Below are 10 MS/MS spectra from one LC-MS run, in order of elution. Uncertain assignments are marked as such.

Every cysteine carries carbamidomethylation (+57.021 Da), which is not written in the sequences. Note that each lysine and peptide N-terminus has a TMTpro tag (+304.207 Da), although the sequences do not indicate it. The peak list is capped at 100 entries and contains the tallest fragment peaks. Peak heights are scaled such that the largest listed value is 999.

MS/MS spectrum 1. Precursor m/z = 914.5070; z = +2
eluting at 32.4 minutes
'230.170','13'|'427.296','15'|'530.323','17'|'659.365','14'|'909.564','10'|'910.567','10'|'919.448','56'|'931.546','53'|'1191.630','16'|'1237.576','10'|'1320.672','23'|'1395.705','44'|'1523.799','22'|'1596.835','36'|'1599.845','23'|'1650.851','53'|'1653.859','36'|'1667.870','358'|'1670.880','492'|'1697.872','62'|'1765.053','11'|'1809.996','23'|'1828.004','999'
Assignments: b3 (909.564), b3 isotope (910.567), y5 (919.448), b5 (1191.630), b6 (1320.672), precursor (1828.004)
Ranking:
#1 GKDMEEGK + a sodium ion in place of a proton (+21.982 Da) (site open) - 40%
#2 none of these - 60%

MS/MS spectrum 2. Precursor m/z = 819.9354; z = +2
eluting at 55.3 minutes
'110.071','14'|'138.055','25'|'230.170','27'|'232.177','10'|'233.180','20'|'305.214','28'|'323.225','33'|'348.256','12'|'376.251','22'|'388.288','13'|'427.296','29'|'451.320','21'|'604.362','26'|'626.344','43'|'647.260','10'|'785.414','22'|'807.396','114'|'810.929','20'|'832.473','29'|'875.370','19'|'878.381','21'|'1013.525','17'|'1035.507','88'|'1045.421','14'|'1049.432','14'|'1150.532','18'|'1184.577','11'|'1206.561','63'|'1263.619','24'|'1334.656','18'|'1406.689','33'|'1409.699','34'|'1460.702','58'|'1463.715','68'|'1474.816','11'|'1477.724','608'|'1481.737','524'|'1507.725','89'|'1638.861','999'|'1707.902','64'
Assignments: intact tag (305.214), a1 (348.256), b1 (376.251), y1 (451.320), b3 (604.362), y4 (785.414), precursor-H2O^2 (810.929), y6 (1035.507), y7 (1150.532), y8 (1263.619), precursor (1638.861)
Ranking:
#1 ALDLDSSCK plus a sodium ion in place of a proton (+21.982 Da), site not determined - 40%
#2 none of these - 60%

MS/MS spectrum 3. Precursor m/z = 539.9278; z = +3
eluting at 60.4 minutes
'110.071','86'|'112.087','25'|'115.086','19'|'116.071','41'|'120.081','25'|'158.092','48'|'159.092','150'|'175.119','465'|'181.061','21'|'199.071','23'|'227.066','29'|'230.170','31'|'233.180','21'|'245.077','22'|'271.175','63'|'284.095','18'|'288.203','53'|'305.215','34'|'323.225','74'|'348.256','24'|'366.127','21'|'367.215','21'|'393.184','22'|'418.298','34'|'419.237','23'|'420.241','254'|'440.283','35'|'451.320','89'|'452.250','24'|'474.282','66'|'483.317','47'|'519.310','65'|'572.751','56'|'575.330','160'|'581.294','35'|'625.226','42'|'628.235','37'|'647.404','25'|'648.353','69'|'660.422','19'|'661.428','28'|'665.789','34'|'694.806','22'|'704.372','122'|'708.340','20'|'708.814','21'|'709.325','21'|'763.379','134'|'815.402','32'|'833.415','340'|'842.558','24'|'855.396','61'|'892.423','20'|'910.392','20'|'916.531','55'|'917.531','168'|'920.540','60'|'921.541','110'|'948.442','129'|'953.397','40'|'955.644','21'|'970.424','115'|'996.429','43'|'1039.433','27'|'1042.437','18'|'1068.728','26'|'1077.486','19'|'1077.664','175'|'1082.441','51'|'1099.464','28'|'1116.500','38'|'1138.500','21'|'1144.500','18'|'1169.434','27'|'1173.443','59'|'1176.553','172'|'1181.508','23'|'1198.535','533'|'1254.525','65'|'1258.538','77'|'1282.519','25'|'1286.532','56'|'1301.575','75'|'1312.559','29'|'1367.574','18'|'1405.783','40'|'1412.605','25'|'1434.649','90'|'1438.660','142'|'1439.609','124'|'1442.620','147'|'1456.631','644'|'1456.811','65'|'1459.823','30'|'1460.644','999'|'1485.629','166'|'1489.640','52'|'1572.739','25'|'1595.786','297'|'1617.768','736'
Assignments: immonium R-NH3 (112.087), y1-NH3 (158.092), immonium W (159.092), y1 (175.119), y2-NH3 (271.175), y2 (288.203), intact tag (305.215), b1 (420.241), y3 (474.282), b2 (519.310), y4 (575.330), b3 (648.353), y5 (704.372), b4 (763.379), y6 (855.396), y7-NH3 (953.397), y7 (970.424), y8-NH3 (1082.441), y8 (1099.464), a7 (1116.500), b7 (1144.500), y9-NH3 (1181.508), y9 (1198.535), b8-H2O (1312.559), precursor (1617.768)
Ranking:
#1 DVEDEETWIR with a sodium ion in place of a proton (+21.982 Da) (unlocalised) - 90%

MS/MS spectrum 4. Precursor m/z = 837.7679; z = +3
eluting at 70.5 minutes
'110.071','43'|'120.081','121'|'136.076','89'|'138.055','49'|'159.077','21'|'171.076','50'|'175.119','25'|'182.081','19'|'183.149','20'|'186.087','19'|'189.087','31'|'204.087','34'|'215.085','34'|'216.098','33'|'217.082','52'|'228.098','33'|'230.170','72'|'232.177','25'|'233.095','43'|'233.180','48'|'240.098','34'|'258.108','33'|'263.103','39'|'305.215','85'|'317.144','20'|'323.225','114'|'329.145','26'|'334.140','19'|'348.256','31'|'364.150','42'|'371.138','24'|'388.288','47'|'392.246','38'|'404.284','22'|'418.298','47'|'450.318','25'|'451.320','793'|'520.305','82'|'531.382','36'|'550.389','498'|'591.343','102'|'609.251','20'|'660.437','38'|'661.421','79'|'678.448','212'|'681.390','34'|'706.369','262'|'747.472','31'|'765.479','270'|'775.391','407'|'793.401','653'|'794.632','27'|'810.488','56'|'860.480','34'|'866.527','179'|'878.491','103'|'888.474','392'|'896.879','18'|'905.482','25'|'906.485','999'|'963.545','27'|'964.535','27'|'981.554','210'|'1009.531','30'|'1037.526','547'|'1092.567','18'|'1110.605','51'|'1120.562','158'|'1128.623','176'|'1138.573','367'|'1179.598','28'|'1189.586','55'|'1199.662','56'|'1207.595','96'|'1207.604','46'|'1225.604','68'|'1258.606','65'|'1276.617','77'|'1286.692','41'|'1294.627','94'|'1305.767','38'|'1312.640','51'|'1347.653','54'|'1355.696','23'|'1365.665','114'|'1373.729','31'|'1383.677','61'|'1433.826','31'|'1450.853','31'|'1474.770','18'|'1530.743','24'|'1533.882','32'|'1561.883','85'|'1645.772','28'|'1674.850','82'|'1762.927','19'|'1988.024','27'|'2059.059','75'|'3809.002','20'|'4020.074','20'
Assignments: immonium F (120.081), int(SA) (159.077), int(TS-H2O) (171.076), int(TS) (189.087), int(MT-H2O) (215.085), int(SQ) (216.098), int(DT) (217.082), int(MT) (233.095), int(FD) (263.103), intact tag (305.215), int(TSQ) (317.144), int(AFD) (334.140), int(FDT) (364.150), b1 (392.246), y1 (451.320), b2 (520.305), y2 (550.389), b3 (591.343), y3-H2O (660.437), y3-NH3 (661.421), y3 (678.448), b4 (706.369), y4-H2O (747.472), y4 (765.479), b5-H2O (775.391), b5 (793.401), y5 (866.527), a6 (878.491), b6-H2O (888.474), b6 (906.485), y6-H2O (963.545), y6-NH3 (964.535), y6 (981.554), a7 (1009.531), b7 (1037.526), y7-H2O (1110.605), b8-H2O (1120.562), y7 (1128.623), b8 (1138.573), y8 (1199.662), b9-H2O (1207.595), b9 (1225.604), y9 (1286.692), b10-H2O (1294.627), b10 (1312.640), b11-H2O (1365.665), y10 (1373.729), b11 (1383.677), y11 (1474.770), b12 (1530.743), b13 (1645.772)
Ranking:
#1 SQADSLMTSSAFDTSQVK - 99%

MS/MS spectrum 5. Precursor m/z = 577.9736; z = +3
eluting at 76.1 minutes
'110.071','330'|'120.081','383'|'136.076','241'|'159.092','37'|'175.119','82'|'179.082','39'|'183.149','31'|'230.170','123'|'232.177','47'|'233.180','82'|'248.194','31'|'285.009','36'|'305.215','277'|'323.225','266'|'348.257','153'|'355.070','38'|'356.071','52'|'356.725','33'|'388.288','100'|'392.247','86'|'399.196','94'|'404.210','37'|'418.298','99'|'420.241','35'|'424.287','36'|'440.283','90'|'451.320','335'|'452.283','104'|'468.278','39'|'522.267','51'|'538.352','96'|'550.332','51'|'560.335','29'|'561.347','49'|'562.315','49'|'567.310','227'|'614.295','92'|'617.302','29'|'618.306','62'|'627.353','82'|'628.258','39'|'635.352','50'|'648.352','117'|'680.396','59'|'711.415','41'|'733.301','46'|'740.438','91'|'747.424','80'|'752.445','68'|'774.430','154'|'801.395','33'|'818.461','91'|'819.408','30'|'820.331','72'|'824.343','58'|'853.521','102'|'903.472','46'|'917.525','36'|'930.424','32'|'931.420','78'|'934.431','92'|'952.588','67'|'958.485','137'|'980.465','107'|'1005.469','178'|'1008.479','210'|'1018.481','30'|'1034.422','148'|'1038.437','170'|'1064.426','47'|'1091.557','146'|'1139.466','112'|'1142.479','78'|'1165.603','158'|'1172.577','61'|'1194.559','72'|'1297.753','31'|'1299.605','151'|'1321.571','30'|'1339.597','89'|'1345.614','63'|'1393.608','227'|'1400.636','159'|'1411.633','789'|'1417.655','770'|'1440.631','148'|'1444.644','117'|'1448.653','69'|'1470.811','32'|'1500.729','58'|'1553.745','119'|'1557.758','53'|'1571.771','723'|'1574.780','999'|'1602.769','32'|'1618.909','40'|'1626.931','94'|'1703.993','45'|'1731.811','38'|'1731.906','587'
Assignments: immonium F (120.081), immonium Y (136.076), intact tag (305.215), a1 (424.287), y1 (451.320), b1 (452.283), y2 (538.352), b2 (567.310), b3 (680.396), y4 (774.430), b5 (958.485), y7 (1165.603), b7 (1194.559), precursor (1731.906)
Ranking:
#1 FDLYDVDSK with a sodium ion in place of a proton (+21.982 Da); the site is not settled - 65%
#2 none of these - 35%

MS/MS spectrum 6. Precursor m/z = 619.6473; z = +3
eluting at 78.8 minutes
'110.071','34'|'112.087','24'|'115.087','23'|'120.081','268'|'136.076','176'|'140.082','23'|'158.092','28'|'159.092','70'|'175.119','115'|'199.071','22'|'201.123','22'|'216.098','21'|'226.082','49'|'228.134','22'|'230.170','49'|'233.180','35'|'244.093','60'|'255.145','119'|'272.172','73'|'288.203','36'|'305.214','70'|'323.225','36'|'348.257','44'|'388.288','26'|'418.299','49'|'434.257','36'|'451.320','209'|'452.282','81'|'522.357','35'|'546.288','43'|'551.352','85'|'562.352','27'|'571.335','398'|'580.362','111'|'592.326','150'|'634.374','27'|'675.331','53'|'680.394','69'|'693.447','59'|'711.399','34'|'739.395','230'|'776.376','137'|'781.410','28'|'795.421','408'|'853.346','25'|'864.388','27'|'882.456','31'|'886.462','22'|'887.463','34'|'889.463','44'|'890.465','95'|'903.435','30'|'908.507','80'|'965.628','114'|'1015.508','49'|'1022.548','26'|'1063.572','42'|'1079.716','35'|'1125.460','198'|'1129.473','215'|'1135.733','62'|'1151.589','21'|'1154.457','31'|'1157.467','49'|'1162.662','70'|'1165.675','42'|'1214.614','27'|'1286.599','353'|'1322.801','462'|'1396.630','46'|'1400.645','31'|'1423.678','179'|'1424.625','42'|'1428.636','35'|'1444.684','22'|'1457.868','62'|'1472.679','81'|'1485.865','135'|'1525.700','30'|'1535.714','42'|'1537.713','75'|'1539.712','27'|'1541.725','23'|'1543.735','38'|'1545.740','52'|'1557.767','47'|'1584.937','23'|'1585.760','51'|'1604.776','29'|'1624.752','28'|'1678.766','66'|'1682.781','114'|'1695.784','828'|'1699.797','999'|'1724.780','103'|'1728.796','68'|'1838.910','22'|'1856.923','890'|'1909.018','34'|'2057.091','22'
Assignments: immonium R-NH3 (112.087), y1-NH3 (158.092), immonium W (159.092), y1 (175.119), y2-NH3 (255.145), y2 (272.172), intact tag (305.214), b1 (434.257), y4 (571.335), b3 (634.374), b9 (1286.599), y12 (1423.678), a10 (1444.684), b10 (1472.679), a11 (1557.767), b11 (1585.760), precursor (1856.923)
Ranking:
#1 ELSVQCAGDWLPR with a sodium ion in place of a proton (+21.982 Da); the site is not settled - 90%

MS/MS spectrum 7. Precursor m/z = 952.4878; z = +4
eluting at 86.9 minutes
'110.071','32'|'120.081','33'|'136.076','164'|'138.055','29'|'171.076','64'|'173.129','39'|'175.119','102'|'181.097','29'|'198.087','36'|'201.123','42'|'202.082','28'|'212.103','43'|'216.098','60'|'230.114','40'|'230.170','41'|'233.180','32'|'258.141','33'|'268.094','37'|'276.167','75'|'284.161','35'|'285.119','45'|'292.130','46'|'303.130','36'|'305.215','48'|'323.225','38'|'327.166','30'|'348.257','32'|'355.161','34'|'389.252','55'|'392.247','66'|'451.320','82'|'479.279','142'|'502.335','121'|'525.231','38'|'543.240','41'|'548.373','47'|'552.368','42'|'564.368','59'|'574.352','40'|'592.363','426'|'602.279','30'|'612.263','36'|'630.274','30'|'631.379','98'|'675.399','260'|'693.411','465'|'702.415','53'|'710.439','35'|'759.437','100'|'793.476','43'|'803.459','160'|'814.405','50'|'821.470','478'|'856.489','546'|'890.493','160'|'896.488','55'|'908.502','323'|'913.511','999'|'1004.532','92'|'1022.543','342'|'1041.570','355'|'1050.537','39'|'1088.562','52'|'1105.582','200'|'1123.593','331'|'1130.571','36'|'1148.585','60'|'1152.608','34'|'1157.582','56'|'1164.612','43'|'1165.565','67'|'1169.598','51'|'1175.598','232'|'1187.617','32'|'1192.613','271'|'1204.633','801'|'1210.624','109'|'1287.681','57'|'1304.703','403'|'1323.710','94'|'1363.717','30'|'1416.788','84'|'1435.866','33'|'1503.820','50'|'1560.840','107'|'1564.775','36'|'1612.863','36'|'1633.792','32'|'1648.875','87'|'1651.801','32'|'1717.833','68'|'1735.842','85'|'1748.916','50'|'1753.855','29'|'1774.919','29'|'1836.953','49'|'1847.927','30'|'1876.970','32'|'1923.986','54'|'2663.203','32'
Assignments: immonium Y (136.076), int(SL-CO) (173.129), y1 (175.119), int(QS-H2O) (198.087), int(SL) (201.123), int(SN) (202.082), int(GPG) (212.103), int(QS) (216.098), int(TQ) (230.114), y2 (276.167), int(SNT-H2O) (285.119), int(YQ) (292.130), int(SNT) (303.130), intact tag (305.215), int(PGAE) (355.161), y3 (389.252), b1 (392.247), b2 (479.279), y4 (502.335), a3 (564.368), b3-H2O (574.352), b3 (592.363), y5 (631.379), b4-H2O (675.399), b4 (693.411), y6 (702.415), y7 (759.437), a5 (793.476), b5-H2O (803.459), b5 (821.470), y8 (856.489), b6-H2O (890.493), y9-NH3 (896.488), b6 (908.502), y9 (913.511), b7-H2O (1004.532), b7 (1022.543), y10 (1041.570), b8-H2O (1105.582), b8 (1123.593), y11-NH3 (1187.617), b9-H2O (1192.613), y11 (1204.633), b9 (1210.624), b10 (1323.710), y13 (1416.788), y14 (1503.820), y15 (1560.840), b13-H2O (1564.775), b14-H2O (1651.801), y17 (1748.916), b15-NH3 (1753.855)
Ranking:
#1 SSLTQSNTSLGSDSTLSSTSGSLVYQGPGAELLTR selected as M+1 - 99%

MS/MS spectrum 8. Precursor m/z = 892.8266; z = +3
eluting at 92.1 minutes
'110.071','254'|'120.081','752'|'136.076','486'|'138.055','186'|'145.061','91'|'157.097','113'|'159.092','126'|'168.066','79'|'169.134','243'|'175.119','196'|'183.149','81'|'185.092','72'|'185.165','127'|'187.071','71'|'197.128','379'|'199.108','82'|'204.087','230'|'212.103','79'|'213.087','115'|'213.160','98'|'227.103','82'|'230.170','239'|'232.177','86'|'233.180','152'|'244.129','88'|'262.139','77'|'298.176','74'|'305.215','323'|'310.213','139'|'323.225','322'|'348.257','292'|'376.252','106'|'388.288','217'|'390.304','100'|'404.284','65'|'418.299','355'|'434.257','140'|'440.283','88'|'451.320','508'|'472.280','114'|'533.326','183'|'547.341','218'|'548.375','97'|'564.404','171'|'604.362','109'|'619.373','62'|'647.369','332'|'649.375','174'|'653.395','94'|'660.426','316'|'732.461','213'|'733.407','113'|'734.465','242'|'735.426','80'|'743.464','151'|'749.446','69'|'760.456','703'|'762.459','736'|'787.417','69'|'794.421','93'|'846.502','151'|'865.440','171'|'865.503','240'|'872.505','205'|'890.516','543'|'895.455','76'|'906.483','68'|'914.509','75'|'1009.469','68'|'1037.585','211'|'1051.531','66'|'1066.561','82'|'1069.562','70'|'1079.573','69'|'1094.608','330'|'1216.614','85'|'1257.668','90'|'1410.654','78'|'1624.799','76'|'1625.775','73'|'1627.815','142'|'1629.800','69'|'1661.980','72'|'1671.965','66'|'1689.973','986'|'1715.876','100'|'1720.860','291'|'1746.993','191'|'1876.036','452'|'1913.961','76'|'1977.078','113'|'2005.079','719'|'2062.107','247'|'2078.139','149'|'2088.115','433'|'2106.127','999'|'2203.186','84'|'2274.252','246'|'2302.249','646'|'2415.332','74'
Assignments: immonium F (120.081), immonium Y (136.076), y2-H2O (145.061), int(VG) (157.097), int(PV-CO) (169.134), int(VI-CO) (185.165), int(GE) (187.071), int(PV) (197.128), int(TP) (199.108), int(VI) (213.160), y3-H2O (244.129), y3 (262.139), int(TPV) (298.176), intact tag (305.215), int(PVI) (310.213), b1 (434.257), b2 (547.341), int(KGE) (619.373), int(GYK) (653.395), b3 (660.426), b4-H2O (743.464), b5-H2O (872.505), b5 (890.516), b6 (1037.585), b7 (1094.608), b8 (1257.668), a9 (1661.980), b9-H2O (1671.965), b9 (1689.973), b10 (1746.993), b11 (1876.036), a12 (1977.078), b12 (2005.079), a13 (2078.139), b13-H2O (2088.115), b13 (2106.127), b14 (2203.186), a15 (2274.252), b15 (2302.249), b16 (2415.332)
Ranking:
#1 ELLTEFGYKGEETPVIVGS - 99%

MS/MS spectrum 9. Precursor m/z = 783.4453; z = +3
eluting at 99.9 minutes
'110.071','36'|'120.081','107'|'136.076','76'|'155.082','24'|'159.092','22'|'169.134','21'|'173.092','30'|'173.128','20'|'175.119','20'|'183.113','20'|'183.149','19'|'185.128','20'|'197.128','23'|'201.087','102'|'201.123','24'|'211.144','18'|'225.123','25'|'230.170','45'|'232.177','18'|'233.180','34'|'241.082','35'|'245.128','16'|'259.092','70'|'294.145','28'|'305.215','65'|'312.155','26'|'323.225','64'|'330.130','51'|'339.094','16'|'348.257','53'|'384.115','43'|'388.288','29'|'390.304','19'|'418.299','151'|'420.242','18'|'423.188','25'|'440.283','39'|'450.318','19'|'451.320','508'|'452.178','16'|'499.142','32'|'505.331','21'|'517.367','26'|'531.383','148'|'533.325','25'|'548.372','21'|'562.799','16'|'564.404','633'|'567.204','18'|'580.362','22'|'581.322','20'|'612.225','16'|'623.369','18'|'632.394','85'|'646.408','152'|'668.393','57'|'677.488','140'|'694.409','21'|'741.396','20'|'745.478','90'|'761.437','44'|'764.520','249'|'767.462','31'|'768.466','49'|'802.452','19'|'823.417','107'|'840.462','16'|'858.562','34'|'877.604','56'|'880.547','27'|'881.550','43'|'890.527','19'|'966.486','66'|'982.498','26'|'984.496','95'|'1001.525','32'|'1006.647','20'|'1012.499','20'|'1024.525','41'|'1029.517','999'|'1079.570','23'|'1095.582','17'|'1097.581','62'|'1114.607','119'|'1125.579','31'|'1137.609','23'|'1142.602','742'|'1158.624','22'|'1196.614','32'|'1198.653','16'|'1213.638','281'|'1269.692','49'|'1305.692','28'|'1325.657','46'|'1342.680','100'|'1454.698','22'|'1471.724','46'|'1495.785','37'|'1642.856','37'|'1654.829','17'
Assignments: int(AE-CO) (173.092), int(LS-CO) (173.128), int(LS-H2O) (183.113), int(IA) (185.128), int(AE) (201.087), int(LS) (201.123), int(EE-H2O) (241.082), int(EE) (259.092), intact tag (305.215), int(AEE) (330.130), int(DN[Ammonia-loss]GN) (384.115), a1 (390.304), b1 (418.299), y1 (451.320), b2 (531.383), y2 (564.404), b3 (646.408), y3 (677.488), b4 (761.437), y4 (764.520), y5 (877.604), a7 (1001.525), y6 (1006.647), b7-NH3 (1012.499), b7 (1029.517), a8 (1114.607), b8-NH3 (1125.579), b8 (1142.602), b9-NH3 (1196.614), b9 (1213.638), b10-NH3 (1325.657), b10 (1342.680), b11-NH3 (1454.698), b11 (1471.724)
Ranking:
#1 LLDDN[Ammonia-loss]GNIAEELSILK - 35%
#2 LLDDNGN[Ammonia-loss]IAEELSILK - 35%
#3 none of these - 30%
The doubt is over which residue is modified.

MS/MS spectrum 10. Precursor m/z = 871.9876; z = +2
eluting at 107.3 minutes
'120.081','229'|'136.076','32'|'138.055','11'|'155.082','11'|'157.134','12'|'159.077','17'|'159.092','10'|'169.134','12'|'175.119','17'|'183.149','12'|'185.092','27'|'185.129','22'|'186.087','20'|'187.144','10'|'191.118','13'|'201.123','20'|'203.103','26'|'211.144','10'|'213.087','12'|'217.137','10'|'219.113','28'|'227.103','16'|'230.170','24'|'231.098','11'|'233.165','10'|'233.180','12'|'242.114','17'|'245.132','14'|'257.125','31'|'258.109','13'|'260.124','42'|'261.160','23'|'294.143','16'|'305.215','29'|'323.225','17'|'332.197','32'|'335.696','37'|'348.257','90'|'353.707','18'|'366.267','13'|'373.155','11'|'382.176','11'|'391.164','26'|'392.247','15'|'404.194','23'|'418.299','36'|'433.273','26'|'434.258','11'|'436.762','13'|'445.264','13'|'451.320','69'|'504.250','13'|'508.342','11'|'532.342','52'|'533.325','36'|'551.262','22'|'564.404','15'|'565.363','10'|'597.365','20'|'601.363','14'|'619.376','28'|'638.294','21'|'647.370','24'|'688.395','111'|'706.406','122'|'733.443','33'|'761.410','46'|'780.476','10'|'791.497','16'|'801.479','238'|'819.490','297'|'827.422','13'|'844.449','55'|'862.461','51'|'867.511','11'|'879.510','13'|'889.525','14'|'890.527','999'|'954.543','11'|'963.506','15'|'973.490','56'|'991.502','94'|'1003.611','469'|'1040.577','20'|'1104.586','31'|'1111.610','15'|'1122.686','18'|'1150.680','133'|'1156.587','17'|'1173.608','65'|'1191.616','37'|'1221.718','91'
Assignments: immonium F (120.081), int(LA-CO) (157.134), int(GT) (159.077), int(LA) (185.129), int(FA-CO) (191.118), int(SL) (201.123), y2-H2O (203.103), int(LM-CO) (217.137), int(FA) (219.113), int(LF-CO) (233.165), int(LM) (245.132), y3-H2O (260.124), int(LF) (261.160), intact tag (305.215), int(ALF) (332.197), y4-H2O (391.164), b2 (433.273), y5-H2O (504.250), b3 (532.342), b4-H2O (601.363), b4 (619.376), b5-H2O (688.395), b5 (706.406), a6 (791.497), b6-H2O (801.479), b6 (819.490), b7 (890.527), b8 (1003.611), a9 (1122.686), b9 (1150.680), b10 (1221.718)
Ranking:
#1 GAVSSLALFALMGTT - 99%

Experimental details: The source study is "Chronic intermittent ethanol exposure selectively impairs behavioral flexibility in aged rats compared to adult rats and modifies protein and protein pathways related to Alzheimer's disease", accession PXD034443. Material from Rattus norvegicus was analysed. Experimental condition: material: hippocampus; time: aged (70 weeks old at start); tmt mix: ethanol gavage and water gavage rats; fraction: 1. The digestion used trypsin. What were the spectra measured on? Q Exactive HF.